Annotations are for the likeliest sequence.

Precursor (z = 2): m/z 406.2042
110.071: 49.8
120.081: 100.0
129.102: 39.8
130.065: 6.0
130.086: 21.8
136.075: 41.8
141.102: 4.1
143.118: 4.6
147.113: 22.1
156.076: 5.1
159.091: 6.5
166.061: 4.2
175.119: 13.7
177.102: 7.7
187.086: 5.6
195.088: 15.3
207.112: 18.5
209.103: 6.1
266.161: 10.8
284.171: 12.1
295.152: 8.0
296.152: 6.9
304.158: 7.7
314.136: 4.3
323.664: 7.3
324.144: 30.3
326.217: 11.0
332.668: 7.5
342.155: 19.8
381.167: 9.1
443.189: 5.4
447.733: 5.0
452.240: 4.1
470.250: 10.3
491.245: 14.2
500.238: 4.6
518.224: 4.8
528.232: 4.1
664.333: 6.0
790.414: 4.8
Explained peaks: {"y1": 147.113, "y2": 284.171, "y3": 470.250, "y4++": 304.158, "y5": 664.333, "y5++": 332.668, "b3": 342.155, "b4": 528.232, "y1-H2O": 129.102, "y1-NH3": 130.086, "y2-H2O": 266.161, "y3-H2O": 452.240, "b2-H2O": 187.086, "b3-H2O": 324.144, "a2": 177.102, "a4": 500.238, "internal-GH": 195.088, "internal-GHW": 381.167, "internal-GHWH": 518.224, "imm H": 110.071, "imm F": 120.081, "imm W": 159.091}
Putative IDs:
1) FGHWHK - 99%
Molecular formula: C40H50N12O7
Explained intensity: 70%
Protein match: Syntaxin-binding protein 2 (STXBP2, Q15833)
Location: 516-521
Organism: Homo sapiens

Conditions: Organism: Homo sapiens. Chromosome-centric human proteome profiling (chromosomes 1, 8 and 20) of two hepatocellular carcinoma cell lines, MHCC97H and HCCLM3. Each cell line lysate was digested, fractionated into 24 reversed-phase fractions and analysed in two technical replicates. Recorded for this sample: run type: fraction series; strain: MHCC97H; material: cells; health: hepatocellular carcinoma; method: Q Exactive, data-dependent LC-MS/MS. How were the ions fragmented? By HCD.